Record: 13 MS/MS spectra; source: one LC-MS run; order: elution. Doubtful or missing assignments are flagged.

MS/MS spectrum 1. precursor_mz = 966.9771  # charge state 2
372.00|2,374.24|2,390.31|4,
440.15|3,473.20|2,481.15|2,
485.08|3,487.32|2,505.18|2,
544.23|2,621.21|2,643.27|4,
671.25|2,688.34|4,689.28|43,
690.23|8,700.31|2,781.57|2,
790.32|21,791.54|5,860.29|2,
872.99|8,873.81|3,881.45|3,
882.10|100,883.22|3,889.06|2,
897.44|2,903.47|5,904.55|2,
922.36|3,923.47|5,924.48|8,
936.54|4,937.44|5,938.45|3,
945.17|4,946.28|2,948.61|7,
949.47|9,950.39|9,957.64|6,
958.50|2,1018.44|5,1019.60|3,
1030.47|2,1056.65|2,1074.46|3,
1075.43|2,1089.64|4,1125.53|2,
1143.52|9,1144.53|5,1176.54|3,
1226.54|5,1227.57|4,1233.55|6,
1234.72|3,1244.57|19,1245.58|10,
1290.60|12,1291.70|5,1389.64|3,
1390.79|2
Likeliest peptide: AVPEFVGGSADLTPSN[+0.9840]NTR 75% or AVPEFVGGSADLTPSNN[+0.9840]TR 20%
Fragment ions, taking the likeliest candidate: 882.10 (y17 2+) | 689.28 (y6) | 790.32 (y7) | 1244.57 (b13) | 1290.60 (y13) | 1245.58 (b13 13C) | 1143.52 (b12) | 872.99 (y17-H2O 2+) | 690.23 (y6 13C) | 1233.55 (y12) | 903.47 (y8) | 1226.54 (b13-H2O) | 1018.44 (y9) | 1291.70 (y13 13C) | 1144.53 (b12 13C) | 1227.57 (b13-H2O 13C) | 643.27 (b6) | 390.31 (y3) | 1389.64 (y14) | 1176.54 (y11) | 1019.60 (y9 13C) | 1234.72 (y12 13C) | 1030.47 (b11) | 544.23 (b5) | 505.18 (y4) | 1125.53 (b12-H2O) | 700.31 (b7) | 1390.79 (y14 13C) | 897.44 (b10-H2O) | 671.25 (y6-H2O) | 904.55 (y8 13C)

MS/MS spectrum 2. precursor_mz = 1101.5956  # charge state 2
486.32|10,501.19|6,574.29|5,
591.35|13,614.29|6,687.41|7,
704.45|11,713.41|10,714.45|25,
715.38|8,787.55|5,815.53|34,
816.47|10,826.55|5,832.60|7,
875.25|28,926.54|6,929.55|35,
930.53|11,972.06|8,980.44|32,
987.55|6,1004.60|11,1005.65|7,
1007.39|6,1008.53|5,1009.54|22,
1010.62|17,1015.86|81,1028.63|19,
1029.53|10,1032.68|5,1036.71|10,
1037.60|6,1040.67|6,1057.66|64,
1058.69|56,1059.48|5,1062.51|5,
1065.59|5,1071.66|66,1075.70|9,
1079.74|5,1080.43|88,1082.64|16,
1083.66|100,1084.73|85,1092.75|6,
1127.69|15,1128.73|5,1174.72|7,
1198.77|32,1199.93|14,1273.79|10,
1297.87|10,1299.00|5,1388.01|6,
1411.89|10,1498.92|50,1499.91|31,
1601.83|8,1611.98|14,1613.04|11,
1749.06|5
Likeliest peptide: [+43.0058]-EAPIHISNVAVVNPATGKADR 80%
Fragment ions: 1015.86 (y20 2+) | 1057.66 (b10-H2O) | 1498.92 (y15) | 929.55 (y9) | 815.53 (y8) | 1198.77 (y12) | 980.44 (y19 2+) | 1499.91 (y15 13C) | 875.25 (y17 2+) | 1028.63 (y10) | 1127.69 (y11) | 1611.98 (y16) | 1199.93 (y12 13C) | 591.35 (b5) | 1613.04 (y16 13C) | 704.45 (b6) | 1004.60 (b9) | 930.53 (y9 13C) | 1273.79 (b12) | 1411.89 (y14) | 816.47 (y8 13C) | 1297.87 (y13) | 1029.53 (y10 13C) | 1075.70 (b10) | 1005.65 (b9 13C) | 687.41 (b6-NH3) | 1174.72 (b11) | 1092.75 (prec-H2O 2+) | 987.55 (b9-NH3) | 1299.00 (y13 13C) | 1128.73 (y11 13C) | 574.29 (b5-NH3) | 1749.06 (y17)

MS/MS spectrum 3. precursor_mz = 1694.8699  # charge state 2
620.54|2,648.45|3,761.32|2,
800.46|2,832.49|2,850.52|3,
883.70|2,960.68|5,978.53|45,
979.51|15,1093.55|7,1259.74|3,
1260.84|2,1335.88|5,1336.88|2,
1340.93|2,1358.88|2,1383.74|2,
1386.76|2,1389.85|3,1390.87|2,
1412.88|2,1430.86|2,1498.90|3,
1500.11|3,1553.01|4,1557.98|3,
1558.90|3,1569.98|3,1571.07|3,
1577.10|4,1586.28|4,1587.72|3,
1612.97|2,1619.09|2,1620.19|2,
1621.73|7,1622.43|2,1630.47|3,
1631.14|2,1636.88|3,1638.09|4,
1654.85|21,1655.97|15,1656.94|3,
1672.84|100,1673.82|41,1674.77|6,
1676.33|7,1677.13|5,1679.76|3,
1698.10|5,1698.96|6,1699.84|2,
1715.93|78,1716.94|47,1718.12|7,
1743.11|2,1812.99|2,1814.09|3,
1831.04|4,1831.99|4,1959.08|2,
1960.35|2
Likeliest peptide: SPVSGTVTATNEDVAKDPGLINKDPYGSGWIAK isolated at M+1 80% or SPVSGTVTATNEDVAKDPGLIN[+0.9840]KDPYGSGWIAK 5%
Fragment ions, taking the likeliest candidate: 1672.84 (b17) | 1715.93 (y16) | 1716.94 (y16 13C) | 978.53 (y9) | 1673.82 (b17 13C) | 1654.85 (b17-H2O) | 1655.97 (b17-H2O 13C) | 979.51 (y9 13C) | 1093.55 (y10) | 1553.01 (y30 2+) | 1831.99 (y17 13C) | 1831.04 (y17) | 1259.74 (b13) | 1812.99 (y17-H2O) | 1959.08 (y18) | 1260.84 (b13 13C) | 800.46 (b9)

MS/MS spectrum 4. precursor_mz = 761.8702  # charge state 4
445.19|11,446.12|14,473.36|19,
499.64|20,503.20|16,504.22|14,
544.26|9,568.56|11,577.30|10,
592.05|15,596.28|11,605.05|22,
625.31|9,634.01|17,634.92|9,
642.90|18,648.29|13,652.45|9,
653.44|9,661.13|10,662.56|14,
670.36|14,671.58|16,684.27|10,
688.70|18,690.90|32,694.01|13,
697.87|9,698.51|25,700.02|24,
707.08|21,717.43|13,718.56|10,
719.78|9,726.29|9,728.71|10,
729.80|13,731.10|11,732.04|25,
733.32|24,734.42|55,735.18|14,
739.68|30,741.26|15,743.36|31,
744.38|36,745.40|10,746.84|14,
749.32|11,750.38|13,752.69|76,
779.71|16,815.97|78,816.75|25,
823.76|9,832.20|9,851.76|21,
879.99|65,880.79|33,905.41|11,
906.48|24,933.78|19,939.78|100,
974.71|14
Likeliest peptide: LLDGDRGPNTGGMGAYSPTPILDTHMAER isolated at M+2 85%
Calculated monoisotopic mass: 3041.4335 Da
Fragment ions: 939.78 (y27 3+) | 815.97 (y14 2+) | 879.99 (y16 2+) | 744.38 (y6) | 690.90 (y12 2+) | 707.08 (b15 2+) | 851.76 (y15 2+) | 671.58 (b14 2+) | 670.36 (b6) | 745.40 (y6 13C)

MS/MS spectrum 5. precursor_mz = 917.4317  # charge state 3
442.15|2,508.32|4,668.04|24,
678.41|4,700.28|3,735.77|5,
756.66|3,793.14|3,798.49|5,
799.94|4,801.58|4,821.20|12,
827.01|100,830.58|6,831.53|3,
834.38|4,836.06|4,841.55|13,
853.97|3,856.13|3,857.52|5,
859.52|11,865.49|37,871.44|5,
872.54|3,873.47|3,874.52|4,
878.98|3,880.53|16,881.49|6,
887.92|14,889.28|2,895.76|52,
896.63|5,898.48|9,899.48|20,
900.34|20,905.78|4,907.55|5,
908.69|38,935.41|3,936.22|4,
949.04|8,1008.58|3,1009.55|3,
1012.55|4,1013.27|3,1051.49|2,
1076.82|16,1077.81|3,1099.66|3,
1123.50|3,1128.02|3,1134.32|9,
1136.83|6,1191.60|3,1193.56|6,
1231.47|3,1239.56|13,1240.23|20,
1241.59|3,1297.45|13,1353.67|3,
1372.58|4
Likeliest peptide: GVDPNDGAQVERSADDDQPFSALAFK isolated at M+1 50% or GVDPNDGAQVERSADDDQ[+0.9840]PFSALAFK 25%
Fragment ions, taking the likeliest candidate: 827.01 (y23 3+) | 865.49 (y24 3+) | 1076.82 (y20 2+) | 880.53 (y8) | 1239.56 (y23 2+) | 1297.45 (y24 2+) | 1134.32 (y21 2+) | 898.48 (y25 3+) | 881.49 (y8 13C) | 871.44 (b17 2+) | 1012.55 (y18 2+) | 834.38 (y15 2+) | 1008.58 (y9) | 1123.50 (y10) | 1009.55 (y9 13C) | 1353.67 (y12)

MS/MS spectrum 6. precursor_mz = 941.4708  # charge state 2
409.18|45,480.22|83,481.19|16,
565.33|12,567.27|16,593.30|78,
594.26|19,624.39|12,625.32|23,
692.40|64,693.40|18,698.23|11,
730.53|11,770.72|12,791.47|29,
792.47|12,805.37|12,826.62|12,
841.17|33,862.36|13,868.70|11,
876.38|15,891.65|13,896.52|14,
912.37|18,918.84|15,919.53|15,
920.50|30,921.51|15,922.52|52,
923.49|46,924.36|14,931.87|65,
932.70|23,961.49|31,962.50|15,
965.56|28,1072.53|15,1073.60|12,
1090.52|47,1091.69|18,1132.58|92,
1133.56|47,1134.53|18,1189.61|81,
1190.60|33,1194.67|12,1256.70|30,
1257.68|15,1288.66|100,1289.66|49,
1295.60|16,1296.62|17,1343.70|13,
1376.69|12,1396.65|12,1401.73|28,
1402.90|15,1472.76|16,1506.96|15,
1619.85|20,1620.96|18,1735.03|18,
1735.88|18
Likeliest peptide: VTMQN[+0.9840]LNDRLASYLDK 30% or VTMQ[+0.9840]NLNDRLASYLDK 20% or VTMQNLNDRLASYLDK isolated at M+1 20%
Fragment ions, taking the likeliest candidate: 791.47 (y7-H2O) | 965.56 (y8) | 625.32 (y5) | 1194.67 (y10) | 792.47 (y7-H2O 13C) | 868.70 (b15 2+)

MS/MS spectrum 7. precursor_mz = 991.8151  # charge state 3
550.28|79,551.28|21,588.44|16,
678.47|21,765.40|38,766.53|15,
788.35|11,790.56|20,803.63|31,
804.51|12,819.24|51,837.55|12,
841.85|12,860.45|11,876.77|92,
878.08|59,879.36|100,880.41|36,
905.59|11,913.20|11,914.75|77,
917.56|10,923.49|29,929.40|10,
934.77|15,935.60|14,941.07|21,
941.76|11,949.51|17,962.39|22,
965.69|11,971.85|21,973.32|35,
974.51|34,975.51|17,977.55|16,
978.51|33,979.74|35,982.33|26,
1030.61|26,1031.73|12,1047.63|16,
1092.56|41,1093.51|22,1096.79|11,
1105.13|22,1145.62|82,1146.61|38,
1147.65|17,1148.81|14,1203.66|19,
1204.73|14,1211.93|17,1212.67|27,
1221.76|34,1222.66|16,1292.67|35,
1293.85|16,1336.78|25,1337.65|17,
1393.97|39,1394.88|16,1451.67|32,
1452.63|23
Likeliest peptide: AVYEALRGGLDFTKDDENVNSQPFMR isolated at M+1 35% or AVYEALRGGLDFTKDDENVN[+0.9840]SQPFMR 35% or AVYEALRGGLDFTKDDEN[+0.9840]VNSQPFMR 15%
Fragment ions, taking the likeliest candidate: 879.36 (y7) | 876.77 (b16 2+) | 1145.62 (b11) | 550.28 (y4) | 914.75 (y15 2+) | 819.24 (b15 2+) | 1092.56 (y9) | 1146.61 (b11 13C) | 765.40 (y6) | 880.41 (y7 13C) | 1292.67 (b12) | 1221.76 (y10) | 978.51 (y8) | 1451.67 (y12) | 1030.61 (b10) | 1452.63 (y12 13C) | 1093.51 (y9 13C) | 971.85 (y16 2+) | 941.07 (b17 2+) | 551.28 (y4 13C) | 678.47 (y5) | 790.56 (y13 2+) | 1293.85 (b12 13C) | 1047.63 (b19 2+) | 1222.66 (y10 13C) | 766.53 (y6 13C) | 1031.73 (b10 13C) | 860.45 (b8) | 905.59 (y15-H2O 2+) | 917.56 (b9)

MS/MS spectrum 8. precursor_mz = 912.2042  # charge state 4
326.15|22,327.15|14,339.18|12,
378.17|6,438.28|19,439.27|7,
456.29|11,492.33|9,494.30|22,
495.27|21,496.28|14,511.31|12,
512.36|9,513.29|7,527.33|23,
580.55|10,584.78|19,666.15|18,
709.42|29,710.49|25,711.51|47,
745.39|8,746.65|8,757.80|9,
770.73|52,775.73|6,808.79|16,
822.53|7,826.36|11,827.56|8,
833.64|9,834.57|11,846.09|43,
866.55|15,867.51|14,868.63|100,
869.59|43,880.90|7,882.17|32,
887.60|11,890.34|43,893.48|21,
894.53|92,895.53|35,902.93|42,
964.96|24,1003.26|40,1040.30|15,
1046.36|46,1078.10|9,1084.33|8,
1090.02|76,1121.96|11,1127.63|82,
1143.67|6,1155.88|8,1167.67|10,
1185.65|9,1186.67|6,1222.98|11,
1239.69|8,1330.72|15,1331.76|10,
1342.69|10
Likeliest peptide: TYLMEDGNGQILPTHSISAGLDYPGVGPEHAYLK isolated at M+2 45% or TYLMEDGN[+0.9840]GQILPTHSISAGLDYPGVGPEHAYLK isolated at M+1 15%
Fragment ions, taking the likeliest candidate: 1127.63 (y32 3+) | 1090.02 (y31 3+) | 770.73 (y22 3+) | 846.09 (y24 3+) | 1003.26 (y29 3+) | 494.30 (y4) | 666.15 (y12 2+) | 1330.72 (y12) | 887.60 (y17 2+) | 1167.67 (y11) | 1331.76 (y12 13C) | 378.17 (b3)

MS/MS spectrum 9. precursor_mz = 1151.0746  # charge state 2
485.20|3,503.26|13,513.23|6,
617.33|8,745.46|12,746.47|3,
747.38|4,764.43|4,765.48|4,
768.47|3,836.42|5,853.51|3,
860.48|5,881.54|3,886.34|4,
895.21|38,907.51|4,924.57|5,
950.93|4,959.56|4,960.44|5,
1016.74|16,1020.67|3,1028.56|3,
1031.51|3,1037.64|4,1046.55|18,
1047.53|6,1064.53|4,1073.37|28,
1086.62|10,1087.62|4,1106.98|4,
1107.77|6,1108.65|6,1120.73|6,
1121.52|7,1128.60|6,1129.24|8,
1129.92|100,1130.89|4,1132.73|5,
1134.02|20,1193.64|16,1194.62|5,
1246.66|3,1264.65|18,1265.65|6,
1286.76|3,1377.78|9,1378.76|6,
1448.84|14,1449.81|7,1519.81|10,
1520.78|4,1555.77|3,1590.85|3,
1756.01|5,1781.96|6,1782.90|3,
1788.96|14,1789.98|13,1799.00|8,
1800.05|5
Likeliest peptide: [+43.0058]-IINEPTAAALAFGEDKNPGDSK 80%
Fragment ions: 895.21 (y18 2+) | 1073.37 (y21 2+) | 1264.65 (y12) | 1046.55 (y10) | 1016.74 (y20 2+) | 1193.64 (y11) | 1788.96 (y18) | 1448.84 (y14) | 503.26 (y5) | 1789.98 (y18 13C) | 745.46 (y7) | 1519.81 (y15) | 1377.78 (y13) | 1799.00 (b17) | 617.33 (y6) | 1449.81 (y14 13C) | 1265.65 (y12 13C) | 1781.96 (b17-NH3) | 513.23 (b4) | 1047.53 (y10 13C) | 1378.76 (y13 13C) | 1108.65 (b11) | 860.48 (y8) | 1800.05 (b17 13C) | 924.57 (b9) | 1194.62 (y11 13C) | 836.42 (b8-NH3) | 1037.64 (b10) | 764.43 (b7-H2O) | 907.51 (b9-NH3) | 959.56 (y19 2+) | 1520.78 (y15 13C) | 746.47 (y7 13C) | 1020.67 (b10-NH3) | 853.51 (b8) | 1246.66 (y12-H2O) | 1782.90 (b17-NH3 13C) | 1590.85 (y16) | 1028.56 (y10-H2O)

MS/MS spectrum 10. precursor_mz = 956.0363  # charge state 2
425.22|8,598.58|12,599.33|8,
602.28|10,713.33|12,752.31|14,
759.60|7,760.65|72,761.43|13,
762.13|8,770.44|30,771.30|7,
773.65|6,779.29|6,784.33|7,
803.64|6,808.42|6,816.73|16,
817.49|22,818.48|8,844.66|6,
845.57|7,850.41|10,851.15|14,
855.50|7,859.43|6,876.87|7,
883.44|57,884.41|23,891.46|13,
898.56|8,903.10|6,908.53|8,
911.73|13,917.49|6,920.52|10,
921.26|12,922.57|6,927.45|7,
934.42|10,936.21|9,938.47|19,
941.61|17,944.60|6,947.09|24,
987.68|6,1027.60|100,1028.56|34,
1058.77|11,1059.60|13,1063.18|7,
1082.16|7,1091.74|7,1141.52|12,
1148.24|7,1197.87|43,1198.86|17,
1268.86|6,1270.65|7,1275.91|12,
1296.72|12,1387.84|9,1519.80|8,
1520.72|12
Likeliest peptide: EIEEIVGLPAADAILASAK isolated at M+1 70%
Fragment ions: 1027.60 (y11) | 883.44 (b8) | 1197.87 (y13) | 1028.56 (y11 13C) | 770.44 (b7) | 884.41 (b8 13C) | 1198.86 (y13 13C) | 752.31 (b7-H2O) | 891.46 (y18 2+) | 713.33 (b6) | 1296.72 (y14) | 602.28 (y6) | 599.33 (y13 2+) | 855.50 (a8) | 771.30 (b7 13C) | 859.43 (y9)

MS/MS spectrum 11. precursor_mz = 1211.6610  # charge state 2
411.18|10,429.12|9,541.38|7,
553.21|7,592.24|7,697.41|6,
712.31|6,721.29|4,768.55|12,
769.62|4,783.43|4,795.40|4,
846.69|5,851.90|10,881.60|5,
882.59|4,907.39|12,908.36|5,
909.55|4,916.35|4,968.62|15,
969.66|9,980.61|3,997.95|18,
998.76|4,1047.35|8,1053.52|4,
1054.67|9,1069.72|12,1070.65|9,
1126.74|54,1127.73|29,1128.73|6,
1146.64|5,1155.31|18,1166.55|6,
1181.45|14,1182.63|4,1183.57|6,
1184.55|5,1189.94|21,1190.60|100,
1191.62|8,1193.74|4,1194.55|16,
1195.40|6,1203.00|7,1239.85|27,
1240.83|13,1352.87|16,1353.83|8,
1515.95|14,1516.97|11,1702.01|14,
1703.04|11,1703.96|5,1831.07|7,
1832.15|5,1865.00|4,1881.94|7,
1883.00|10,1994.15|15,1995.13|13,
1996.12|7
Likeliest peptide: [+43.0058]-ANTVYEGEYLLGTSIARPLIAK 85%
Calculated monoisotopic mass: 2421.2904 Da
Fragment ions: 1126.74 (y11) | 1127.73 (y11 13C) | 1239.85 (y12) | 997.95 (y18 2+) | 1352.87 (y13) | 968.62 (y9) | 1994.15 (y18) | 1702.01 (y16) | 1515.95 (y14) | 1995.13 (y18 13C) | 1240.83 (y12 13C) | 768.55 (y7) | 907.39 (b8) | 1069.72 (y10) | 1703.04 (y16 13C) | 1516.97 (y14 13C) | 411.18 (b4-H2O) | 851.90 (y16 2+) | 1883.00 (b17 13C) | 969.66 (y9 13C) | 429.12 (b4) | 1070.65 (y10 13C) | 1353.83 (y13 13C) | 1047.35 (y19 2+) | 1831.07 (y17) | 541.38 (y5) | 1881.94 (b17) | 592.24 (b5) | 1183.57 (b10) | 697.41 (y6) | 1166.55 (b10-NH3) | 881.60 (y8) | 1832.15 (y17 13C) | 1184.55 (b10 13C) | 908.36 (b8 13C) | 721.29 (b6) | 916.35 (y17 2+) | 1053.52 (b9-NH3) | 1865.00 (b17-NH3) | 882.59 (y8 13C) | 769.62 (y7 13C)

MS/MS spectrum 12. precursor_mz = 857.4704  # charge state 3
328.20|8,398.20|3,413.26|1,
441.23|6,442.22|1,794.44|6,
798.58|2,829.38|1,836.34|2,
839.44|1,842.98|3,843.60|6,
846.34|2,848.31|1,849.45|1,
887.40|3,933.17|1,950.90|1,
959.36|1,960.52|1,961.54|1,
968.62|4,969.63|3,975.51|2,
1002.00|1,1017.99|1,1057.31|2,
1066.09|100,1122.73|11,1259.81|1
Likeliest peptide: [+43.0058]-FHLPLFPTTTIGSFPQTPEIRK 35%
Fragment ions: 328.20 (b2) | 794.44 (y21 3+) | 441.23 (b3) | 968.62 (y8) | 887.40 (y16 2+) | 398.20 (y3-H2O) | 969.63 (y8 13C) | 442.22 (b3 13C) | 1259.81 (y11)

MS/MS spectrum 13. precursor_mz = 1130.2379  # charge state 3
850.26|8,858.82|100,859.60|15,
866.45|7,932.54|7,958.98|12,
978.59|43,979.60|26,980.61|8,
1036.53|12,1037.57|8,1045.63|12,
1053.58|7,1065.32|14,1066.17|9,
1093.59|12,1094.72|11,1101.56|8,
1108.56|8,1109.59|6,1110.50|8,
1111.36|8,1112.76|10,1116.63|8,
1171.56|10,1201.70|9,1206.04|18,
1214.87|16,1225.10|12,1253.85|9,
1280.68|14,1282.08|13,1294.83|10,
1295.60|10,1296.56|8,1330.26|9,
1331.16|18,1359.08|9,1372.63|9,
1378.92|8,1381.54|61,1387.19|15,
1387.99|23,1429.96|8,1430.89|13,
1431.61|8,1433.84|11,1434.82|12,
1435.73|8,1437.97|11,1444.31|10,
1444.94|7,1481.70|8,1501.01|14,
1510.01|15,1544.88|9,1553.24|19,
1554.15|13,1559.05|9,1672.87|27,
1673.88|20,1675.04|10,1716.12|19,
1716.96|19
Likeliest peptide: SPVSGTVTATNEDVAKDPGLIN[+0.9840]KDPYGSGWIAK 75%
Fragment ions: 858.82 (y16 2+) | 1381.54 (y26 2+) | 978.59 (y9) | 1672.87 (b17) | 979.60 (y9 13C) | 1673.88 (b17 13C) | 1553.24 (y30 2+) | 1206.04 (b24 2+) | 1510.01 (y29 2+) | 1430.89 (y27 2+) | 1093.59 (y10) | 1481.70 (y28 2+) | 1101.56 (y32 3+) | 1429.96 (b15)

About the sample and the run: Source organism: Acidithiobacillus caldus. The sample was digested using trypsin. MS2 spectra: CID, acquired on LTQ Orbitrap Elite. Fragment m/z values are accurate only to about 0.5.